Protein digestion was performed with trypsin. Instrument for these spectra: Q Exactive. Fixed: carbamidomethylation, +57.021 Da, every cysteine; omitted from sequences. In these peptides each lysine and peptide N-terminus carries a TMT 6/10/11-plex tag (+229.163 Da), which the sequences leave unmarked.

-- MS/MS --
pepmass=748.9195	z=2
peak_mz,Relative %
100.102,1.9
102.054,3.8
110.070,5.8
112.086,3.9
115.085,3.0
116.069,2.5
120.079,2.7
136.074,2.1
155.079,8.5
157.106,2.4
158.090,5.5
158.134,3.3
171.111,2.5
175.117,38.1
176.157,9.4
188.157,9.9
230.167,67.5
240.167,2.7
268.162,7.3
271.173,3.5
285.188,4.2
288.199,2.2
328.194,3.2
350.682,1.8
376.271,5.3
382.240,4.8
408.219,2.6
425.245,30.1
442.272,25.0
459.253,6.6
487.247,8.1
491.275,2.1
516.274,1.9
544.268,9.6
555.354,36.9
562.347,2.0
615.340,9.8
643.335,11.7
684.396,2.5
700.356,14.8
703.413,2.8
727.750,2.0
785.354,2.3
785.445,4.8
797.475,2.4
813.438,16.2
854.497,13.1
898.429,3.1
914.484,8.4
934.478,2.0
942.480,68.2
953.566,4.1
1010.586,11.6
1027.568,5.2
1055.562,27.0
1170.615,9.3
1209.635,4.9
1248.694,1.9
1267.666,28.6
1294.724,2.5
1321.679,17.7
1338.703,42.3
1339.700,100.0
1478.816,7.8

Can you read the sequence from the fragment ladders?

A precursor at m/z 748.9195 with charge 2+ means a neutral mass of 1495.824 Da.

y series, read from the C-terminus, beginning at water plus a proton (19.018):
y1 175.117: +156.099 = R
y2 288.199: +113.082 = L/I
y4 442.272: +154.073 = a gap that fits G + P (order open)
y5 555.354: +113.082 = L/I
y6 684.396: +129.042 = E
y7 797.475: +113.079 = L/I
y8 854.497: +57.022 = G
y9 953.566: +99.069 = V
y10 1010.586: +57.020 = G
y11 1170.615: +160.029 = C(+57.02)
Interval from the last y ion to the full peptide (MH+): 326.22 = P with the terminal +229.16

Beginning at a proton (1.007), read the b ions from the N-terminus:
b2 487.247: +486.240 = a gap that fits C(+57.02) + P, after taking off the terminal +229.16 (order open)
b3 544.268: +57.021 = G
b4 643.335: +99.067 = V
b5 700.356: +57.021 = G
b6 813.438: +113.082 = L/I
b7 942.480: +129.042 = E
b8 1055.562: +113.082 = L/I
b10 1209.635: +154.073 = a gap that fits G + P (order open)
End of the b ladder to MH+ - H2O: 269.19 = a gap that fits L/I + R (order open)

So far the sequence reads PCGVGLEL<154.073>LR, with masses in place of the unread parts. L = Leu or Ile.

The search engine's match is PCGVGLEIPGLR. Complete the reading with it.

The gap of 154.073 is PG, calculated 154.074.
Total: 1495.838 Da calculated, 1495.824 Da from the precursor.

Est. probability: 0.99
Assigned peaks: 102.054 imm(E), 112.086 imm(R-NH3), 155.079 int(PG), 157.106 y1-H2O, 158.090 y1-NH3, 171.111 int(GL), 175.117 y1, 230.167 tag ion, 268.162 int(IPG), 271.173 y2-NH3, 288.199 y2, 328.194 y3-NH3, 425.245 y4-NH3, 442.272 y4, 459.253 a2, 487.247 b2, 516.274 a3, 544.268 b3, 555.354 y5, 615.340 a4, 643.335 b4, 684.396 y6, 700.356 b5, 785.445 a6, 797.475 y7, 813.438 b6, 854.497 y8, 914.484 a7, 942.480 b7, 953.566 y9, 1010.586 y10, 1027.568 a8, 1055.562 b8, 1170.615 y11, 1209.635 b10